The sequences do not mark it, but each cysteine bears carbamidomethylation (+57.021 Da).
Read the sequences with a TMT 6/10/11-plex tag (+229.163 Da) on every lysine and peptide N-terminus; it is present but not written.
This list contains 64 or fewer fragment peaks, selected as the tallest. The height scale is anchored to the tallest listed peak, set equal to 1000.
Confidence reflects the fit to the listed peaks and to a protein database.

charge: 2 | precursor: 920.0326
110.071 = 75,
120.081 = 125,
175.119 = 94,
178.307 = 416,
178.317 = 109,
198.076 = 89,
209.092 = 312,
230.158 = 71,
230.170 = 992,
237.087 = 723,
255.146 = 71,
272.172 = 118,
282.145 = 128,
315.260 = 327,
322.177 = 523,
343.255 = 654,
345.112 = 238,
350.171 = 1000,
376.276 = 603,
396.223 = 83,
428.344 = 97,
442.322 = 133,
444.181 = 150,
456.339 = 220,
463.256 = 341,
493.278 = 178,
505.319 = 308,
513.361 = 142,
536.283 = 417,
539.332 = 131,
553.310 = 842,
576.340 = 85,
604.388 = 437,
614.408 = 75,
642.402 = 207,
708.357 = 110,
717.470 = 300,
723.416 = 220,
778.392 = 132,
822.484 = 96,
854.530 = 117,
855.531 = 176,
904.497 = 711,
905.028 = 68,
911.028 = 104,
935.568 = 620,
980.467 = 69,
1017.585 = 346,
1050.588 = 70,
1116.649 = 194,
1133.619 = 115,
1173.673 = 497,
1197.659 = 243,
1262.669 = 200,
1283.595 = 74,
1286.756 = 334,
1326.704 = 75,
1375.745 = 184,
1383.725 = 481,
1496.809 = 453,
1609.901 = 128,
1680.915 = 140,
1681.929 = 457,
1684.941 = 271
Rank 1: LLGEFDLVGIPPSPR
Est. probability: 99%
Close rivals: none in contention
Modified residues: only the fixed ones
Elemental formula: C83[13C]4H140N19[15N]O23
Calculated mass: 1838.0505 Da
Precursor mass error: +0.1 ppm
Cleavages seen: 12 of 14
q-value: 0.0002
Observed mass: 1838.051 Da
Peak annotations:
immonium F	120.081
y1	175.119
tag ion	230.170
y2-NH3	255.146
y2	272.172
internal-PPS	282.145
a1	315.260
b1	343.255
a2	428.344
b2	456.339
b3	513.361
y5-NH3	536.283
y5	553.310
a4	614.408
b4	642.402
y7	723.416
y8	822.484
b6	904.497
precursor-H2O++	911.028
y9	935.568
b7	1017.585
y10	1050.588
b8	1116.649
b9	1173.673
y11	1197.659
b10	1286.756
y12	1326.704
y13	1383.725
y14	1496.809

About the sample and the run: The biological material was derived from Arabidopsis thaliana. Proteins were digested with trypsin. Instrument: Orbitrap Fusion Lumos, HCD.